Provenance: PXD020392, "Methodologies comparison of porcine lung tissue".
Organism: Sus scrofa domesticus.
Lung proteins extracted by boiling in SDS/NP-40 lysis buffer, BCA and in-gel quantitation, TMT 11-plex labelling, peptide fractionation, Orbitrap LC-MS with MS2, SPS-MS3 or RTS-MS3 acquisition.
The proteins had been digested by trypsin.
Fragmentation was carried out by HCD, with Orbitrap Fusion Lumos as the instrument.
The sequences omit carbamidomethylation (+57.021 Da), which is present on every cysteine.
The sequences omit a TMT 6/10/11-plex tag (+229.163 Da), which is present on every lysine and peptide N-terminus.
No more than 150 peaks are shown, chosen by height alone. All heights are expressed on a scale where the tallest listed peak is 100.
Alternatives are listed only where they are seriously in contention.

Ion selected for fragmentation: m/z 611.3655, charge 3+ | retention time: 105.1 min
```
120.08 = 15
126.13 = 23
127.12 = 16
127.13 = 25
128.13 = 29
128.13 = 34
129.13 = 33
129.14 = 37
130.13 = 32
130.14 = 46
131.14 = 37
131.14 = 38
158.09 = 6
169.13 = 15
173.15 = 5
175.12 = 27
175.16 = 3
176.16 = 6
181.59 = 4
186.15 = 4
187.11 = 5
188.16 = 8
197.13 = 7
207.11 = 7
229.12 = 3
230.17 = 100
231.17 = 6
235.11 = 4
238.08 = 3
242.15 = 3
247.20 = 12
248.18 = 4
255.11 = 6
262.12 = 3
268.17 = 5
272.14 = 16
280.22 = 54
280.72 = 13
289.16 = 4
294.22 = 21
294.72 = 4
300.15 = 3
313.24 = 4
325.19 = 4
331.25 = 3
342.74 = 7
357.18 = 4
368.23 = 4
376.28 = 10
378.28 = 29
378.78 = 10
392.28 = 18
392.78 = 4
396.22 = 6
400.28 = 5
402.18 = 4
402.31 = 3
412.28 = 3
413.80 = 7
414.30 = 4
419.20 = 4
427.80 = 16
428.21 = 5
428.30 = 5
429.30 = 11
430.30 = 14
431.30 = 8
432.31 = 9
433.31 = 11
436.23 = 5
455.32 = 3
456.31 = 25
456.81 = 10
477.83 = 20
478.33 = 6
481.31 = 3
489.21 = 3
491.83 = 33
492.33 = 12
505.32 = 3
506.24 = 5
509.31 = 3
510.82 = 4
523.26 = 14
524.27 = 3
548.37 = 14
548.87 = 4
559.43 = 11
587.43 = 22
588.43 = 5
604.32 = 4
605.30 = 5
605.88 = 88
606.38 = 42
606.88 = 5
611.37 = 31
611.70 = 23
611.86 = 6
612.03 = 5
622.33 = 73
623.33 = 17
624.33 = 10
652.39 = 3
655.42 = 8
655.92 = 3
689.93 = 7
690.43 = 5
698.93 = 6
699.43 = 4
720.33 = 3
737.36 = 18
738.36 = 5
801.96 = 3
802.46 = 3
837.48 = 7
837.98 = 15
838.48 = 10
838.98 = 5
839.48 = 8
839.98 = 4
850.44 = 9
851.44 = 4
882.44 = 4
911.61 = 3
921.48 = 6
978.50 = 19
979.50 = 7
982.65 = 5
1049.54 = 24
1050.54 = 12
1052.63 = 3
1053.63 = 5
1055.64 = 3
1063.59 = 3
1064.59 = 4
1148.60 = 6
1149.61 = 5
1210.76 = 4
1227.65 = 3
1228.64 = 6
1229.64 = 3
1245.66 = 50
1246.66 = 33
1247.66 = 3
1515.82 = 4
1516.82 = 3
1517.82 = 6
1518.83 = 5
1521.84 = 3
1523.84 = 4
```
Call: KPVAGALDVSFNR, probability 0.99
Elemental formula: C77[13C]8H140N20[15N]2O22
Monoisotopic mass: 1831.0722 Da
Error: +1.4 ppm
Intensity explained: 77%
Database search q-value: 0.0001
Order not shown by the fragments: none
Fragment assignments: immonium F at 120.08, reporter at 126.13, reporter at 127.12, reporter at 127.13, reporter at 128.13, reporter at 128.13, reporter at 129.13, reporter at 129.14, reporter at 130.13, reporter at 130.14, reporter at 131.14, reporter at 131.14, y1-NH3 at 158.09, int. PV-CO at 169.13, y1 at 175.12, int. VS at 187.11, int. PV at 197.13, int. SF-CO at 207.11, int. LD at 229.12, cleaved tag at 230.17, cleaved tag isotope at 231.17, int. SF at 235.11, int. GAL at 242.15, int. FN at 262.12, int. PVA at 268.17, y2-NH3 at 272.14, y2 at 289.16, b1^2 at 294.22, b1^2 isotope at 294.72, int. ALD at 300.15, int. PVAG at 325.19, b2^2 at 342.74, int. GALD at 357.18, b3^2 at 392.28, b3^2 isotope at 392.78, int. PVAGA at 396.22, y3-NH3 at 419.20, b4^2 at 427.80, b4^2 isotope at 428.30, y3 at 436.23, b5^2 at 456.31, b5^2 isotope at 456.81, b6^2 at 491.83, b6^2 isotope at 492.33, y4-NH3 at 506.24, int. PVAGAL at 509.31, y4 at 523.26, y4 isotope at 524.27, b7^2 at 548.37, b7^2 isotope at 548.87, a1 at 559.43, b1 at 587.43, b1 isotope at 588.43, y5-H2O at 604.32, y5-NH3 at 605.30, b8^2 at 605.88, b8^2 isotope at 606.38, b8^2 2nd isotope at 606.88, precursor^3 at 611.37, precursor^3 isotope at 611.70, precursor^3 2nd isotope at 612.03, y5 at 622.33, y5 isotope at 623.33, y5 2nd isotope at 624.33, b9^2 at 655.42, b9^2 isotope at 655.92, b10-H2O^2 at 689.93, b10-H2O^2 isotope at 690.43, b10^2 at 698.93, b10^2 isotope at 699.43, y6-NH3 at 720.33, y6 at 737.36, y6 isotope at 738.36, y7 at 850.44, y7 isotope at 851.44, b5 at 911.61, y8 at 921.48, y9 at 978.50, y9 isotope at 979.50, b6 at 982.65, y10 at 1049.54, y10 isotope at 1050.54, y11 at 1148.60, y11 isotope at 1149.61, b8 at 1210.76, y12-H2O at 1227.65, y12-NH3 at 1228.64, y12-NH3 isotope at 1229.64, y12 at 1245.66, y12 isotope at 1246.66, y12 2nd isotope at 1247.66